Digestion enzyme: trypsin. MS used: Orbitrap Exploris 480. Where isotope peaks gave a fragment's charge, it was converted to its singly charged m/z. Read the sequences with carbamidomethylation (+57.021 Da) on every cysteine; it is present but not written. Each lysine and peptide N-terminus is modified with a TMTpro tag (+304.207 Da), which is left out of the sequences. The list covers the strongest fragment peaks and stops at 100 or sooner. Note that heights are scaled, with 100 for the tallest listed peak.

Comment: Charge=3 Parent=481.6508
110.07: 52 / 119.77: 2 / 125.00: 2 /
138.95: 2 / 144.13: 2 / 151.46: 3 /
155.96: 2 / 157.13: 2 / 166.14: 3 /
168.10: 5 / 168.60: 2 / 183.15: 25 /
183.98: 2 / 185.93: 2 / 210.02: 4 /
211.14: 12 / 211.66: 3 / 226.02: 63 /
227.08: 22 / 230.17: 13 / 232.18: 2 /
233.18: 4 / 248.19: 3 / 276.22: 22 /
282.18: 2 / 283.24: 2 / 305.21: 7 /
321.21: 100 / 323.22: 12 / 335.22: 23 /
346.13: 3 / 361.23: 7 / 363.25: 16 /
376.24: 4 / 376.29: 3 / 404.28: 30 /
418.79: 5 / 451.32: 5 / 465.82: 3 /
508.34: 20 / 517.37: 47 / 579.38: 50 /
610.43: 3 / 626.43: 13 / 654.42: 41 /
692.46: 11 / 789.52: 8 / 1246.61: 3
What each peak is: 451.32 -> y1+ +K, 508.34 -> y2+ +G, 579.38 -> y3+ +A, 692.46 -> y4+ +L, 789.52 -> y5+ +P, 404.28 -> b1+ +V, 517.37 -> b2+ +L, 654.42 -> b3+ +H, 376.24 -> b4++ +P, 376.29 -> a1+, 626.43 -> a3+, 183.15 -> internal-PL-CO, 211.14 -> internal-PL, 282.18 -> internal-PLA, 110.07 -> H immonium, 305.21 -> intact tag
Leading candidate: VLHPLAGK, probability 0.99
Explained intensity: 49%
Backbone bonds with an ion: 7 of 7